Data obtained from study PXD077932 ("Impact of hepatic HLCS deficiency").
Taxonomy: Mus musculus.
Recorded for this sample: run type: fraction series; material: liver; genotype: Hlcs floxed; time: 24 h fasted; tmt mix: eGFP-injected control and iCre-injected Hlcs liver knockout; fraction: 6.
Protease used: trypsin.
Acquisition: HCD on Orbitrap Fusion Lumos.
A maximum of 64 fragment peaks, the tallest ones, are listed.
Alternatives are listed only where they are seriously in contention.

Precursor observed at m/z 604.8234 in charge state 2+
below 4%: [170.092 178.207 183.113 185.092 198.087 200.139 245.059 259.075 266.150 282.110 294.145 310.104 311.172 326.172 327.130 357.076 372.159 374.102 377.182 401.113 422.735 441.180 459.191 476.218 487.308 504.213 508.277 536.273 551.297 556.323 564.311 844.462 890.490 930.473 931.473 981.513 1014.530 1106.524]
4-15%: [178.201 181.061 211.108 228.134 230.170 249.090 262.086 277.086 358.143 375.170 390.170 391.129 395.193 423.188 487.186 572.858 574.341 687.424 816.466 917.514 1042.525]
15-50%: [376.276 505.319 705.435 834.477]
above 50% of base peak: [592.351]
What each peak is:
a2 200.139
b2-NH3 211.108
b2 228.134
intact tag 230.170
internal-M[Oxidation]E-CO 249.090
internal-M[Oxidation]E-H2O 259.075
internal-NM[Oxidation] 262.086
internal-M[Oxidation]E 277.086
b3-CH4SO 311.172
b3-NH3 358.143
internal-M[Oxidation]EL-H2O 372.159
b3 375.170
y1 376.276
internal-M[Oxidation]EL 390.170
internal-NM[Oxidation]E 391.129
a4 476.218
b4-NH3 487.186
y2-H2O 487.308
b4 504.213
y2 505.319
y3-H2O 574.341
y3 592.351
y4-H2O 687.424
y4 705.435
y5-H2O 816.466
y5 834.477
y6-CH4SO 917.514
y6 981.513
Best match: LNM[Oxidation]ELSEK[TMT6plex] (99%)
Mods: oxidation on M3 and a TMT 6/10/11-plex tag on K8; Calculated mass: 1207.6321 Da; Mass error: +0.1 ppm; Matched intensity: 79%; Backbone bonds with an ion: 6 of 7; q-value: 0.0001; From protein: Endoplasmic reticulum resident protein 29 (Erp29, P57759); Protein's organism: Mus musculus